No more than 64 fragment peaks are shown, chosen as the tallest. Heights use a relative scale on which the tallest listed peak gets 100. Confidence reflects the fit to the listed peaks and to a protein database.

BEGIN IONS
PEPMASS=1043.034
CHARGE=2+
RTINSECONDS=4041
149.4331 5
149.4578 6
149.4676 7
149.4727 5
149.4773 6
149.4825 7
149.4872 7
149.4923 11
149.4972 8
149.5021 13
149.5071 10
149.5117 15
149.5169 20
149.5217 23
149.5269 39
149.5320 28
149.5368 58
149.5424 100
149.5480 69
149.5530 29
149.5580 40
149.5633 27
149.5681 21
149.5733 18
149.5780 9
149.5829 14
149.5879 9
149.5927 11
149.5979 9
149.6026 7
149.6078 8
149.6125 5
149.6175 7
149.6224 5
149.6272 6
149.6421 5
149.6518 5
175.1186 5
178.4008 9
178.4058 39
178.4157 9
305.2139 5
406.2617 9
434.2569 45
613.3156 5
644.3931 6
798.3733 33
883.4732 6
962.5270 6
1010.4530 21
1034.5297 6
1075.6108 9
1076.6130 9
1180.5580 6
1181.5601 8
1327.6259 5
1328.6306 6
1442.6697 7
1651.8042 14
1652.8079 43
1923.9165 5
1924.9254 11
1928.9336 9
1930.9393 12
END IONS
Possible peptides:
  [TMTpro]-EPLNFGIPDGSTGFSSR (99%)
Explained intensity: 18%
Source protein: Receptor-binding cancer antigen expressed on SiSo cells (EBAG9, O00559)
Location: 114-130
Organism: Homo sapiens
Measured neutral mass: 2084.053 Da
Order not fixed by the main ion series: P2-L3, P8-D9, G10-S16
Fragment matches: y1 175.1186, cleaved tag 305.2139, a1 406.2617, b1 434.2569, b3 644.3931, y8 798.3733, b6 962.5270, y10 1010.4530, b7 1075.6108, b7 13C 1076.6130, y12 1180.5580, y12 13C 1181.5601, y13 1327.6259, y13 13C 1328.6306, y16 1651.8042

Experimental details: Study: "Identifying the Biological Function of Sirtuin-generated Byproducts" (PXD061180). Species: Homo sapiens. Proteolysis: trypsin. Spectra from Orbitrap Fusion Lumos, fragmentation method HCD.